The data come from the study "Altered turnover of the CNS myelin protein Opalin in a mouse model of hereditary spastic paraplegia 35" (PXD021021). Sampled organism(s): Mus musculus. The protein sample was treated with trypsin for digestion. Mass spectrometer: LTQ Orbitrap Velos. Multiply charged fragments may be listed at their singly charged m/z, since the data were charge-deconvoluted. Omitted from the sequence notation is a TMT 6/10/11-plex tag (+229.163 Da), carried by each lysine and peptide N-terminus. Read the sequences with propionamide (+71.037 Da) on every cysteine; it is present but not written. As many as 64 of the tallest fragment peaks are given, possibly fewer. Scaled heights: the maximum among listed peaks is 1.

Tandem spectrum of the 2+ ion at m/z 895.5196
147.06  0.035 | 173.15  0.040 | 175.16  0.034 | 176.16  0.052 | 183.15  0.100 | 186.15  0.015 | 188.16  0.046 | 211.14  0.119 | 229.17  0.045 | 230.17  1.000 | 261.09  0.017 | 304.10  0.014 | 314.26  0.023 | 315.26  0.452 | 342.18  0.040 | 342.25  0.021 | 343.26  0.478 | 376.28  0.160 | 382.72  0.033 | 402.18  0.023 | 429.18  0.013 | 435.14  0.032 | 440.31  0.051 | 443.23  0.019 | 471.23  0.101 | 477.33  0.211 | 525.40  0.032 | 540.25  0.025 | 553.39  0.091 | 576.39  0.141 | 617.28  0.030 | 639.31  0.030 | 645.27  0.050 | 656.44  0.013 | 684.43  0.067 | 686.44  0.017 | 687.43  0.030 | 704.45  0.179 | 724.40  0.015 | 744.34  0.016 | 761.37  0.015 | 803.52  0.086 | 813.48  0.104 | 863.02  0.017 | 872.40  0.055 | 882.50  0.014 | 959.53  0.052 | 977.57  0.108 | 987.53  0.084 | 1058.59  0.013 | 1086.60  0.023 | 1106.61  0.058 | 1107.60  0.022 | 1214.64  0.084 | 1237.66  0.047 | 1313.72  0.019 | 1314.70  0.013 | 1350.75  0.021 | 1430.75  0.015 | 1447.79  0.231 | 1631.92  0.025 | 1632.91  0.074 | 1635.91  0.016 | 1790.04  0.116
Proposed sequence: LPLMECVQVTK
Confidence: confident, 99%
Formula: C74[13C]8H142N16[15N]2O21S2; Theoretical neutral mass: 1789.0247 Da; Precursor mass error: -0.1 ppm; Matched intensity: 86%; Bond coverage: 10 of 10; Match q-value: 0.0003; Residues whose order the peaks leave open: none
Identified fragments: 376.28 y1, 477.33 y2, 576.39 y3, 704.45 y4, 803.52 y5, 977.57 y6, 1106.61 y7, 1237.66 y8, 1447.79 y10, 724.40 y10 2+, 343.26 b1, 440.31 b2, 553.39 b3, 684.43 b4, 813.48 b5, 987.53 b6, 1086.60 b7, 1214.64 b8, 1313.72 b9, 686.44 y4-H2O, 687.43 y4-NH3, 1430.75 y10-NH3, 315.26 a1, 525.40 a3, 656.44 a4, 959.53 a6, 1790.04 p, 183.15 internal PL-CO, 211.14 internal PL, 261.09 internal ME, 304.10 internal EC, 342.18 internal PLM, 402.18 internal CVQ, 435.14 internal MEC, 471.23 internal PLME, 645.27 internal PLMEC, 744.34 internal PLMECV, 230.17 whole tag